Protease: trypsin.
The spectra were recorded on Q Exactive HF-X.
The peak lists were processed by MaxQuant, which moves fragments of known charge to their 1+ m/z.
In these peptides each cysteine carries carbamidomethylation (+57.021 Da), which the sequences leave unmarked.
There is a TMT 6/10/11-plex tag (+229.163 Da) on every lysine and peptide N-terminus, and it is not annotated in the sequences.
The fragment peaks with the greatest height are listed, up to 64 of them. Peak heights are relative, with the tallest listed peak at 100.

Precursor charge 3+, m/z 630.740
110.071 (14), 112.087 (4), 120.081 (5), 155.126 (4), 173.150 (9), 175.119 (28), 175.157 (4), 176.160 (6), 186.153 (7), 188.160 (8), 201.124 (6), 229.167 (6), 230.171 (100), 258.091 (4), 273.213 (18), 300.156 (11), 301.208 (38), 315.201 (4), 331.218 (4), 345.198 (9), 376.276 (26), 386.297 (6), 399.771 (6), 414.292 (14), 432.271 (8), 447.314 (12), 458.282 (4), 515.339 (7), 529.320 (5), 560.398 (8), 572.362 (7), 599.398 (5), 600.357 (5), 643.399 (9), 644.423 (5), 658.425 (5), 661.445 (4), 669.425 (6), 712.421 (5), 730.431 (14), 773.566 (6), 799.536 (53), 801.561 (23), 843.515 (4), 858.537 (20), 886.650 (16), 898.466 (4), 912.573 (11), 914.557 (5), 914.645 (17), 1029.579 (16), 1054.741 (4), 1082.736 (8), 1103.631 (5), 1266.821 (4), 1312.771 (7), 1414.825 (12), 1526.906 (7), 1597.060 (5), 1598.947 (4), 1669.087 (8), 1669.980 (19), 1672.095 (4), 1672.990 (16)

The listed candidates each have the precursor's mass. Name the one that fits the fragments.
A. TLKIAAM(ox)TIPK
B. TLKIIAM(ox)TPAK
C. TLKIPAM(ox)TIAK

C
For the b and y ions, the match counts are 4 for A, 5 for B and 8 for C.

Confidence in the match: 99%
Fragment matches:
ion	m/z
whole tag	230.171
y1	376.276
b3	801.561
b4	914.645
a4	886.650
y2	447.314
y7-CH4SO	912.573
y3	560.398
b6	1082.736
a3	773.566
y4-NH3	644.423
b1	331.218
a6	1054.741
y4	661.445
b8-CH4SO	1266.821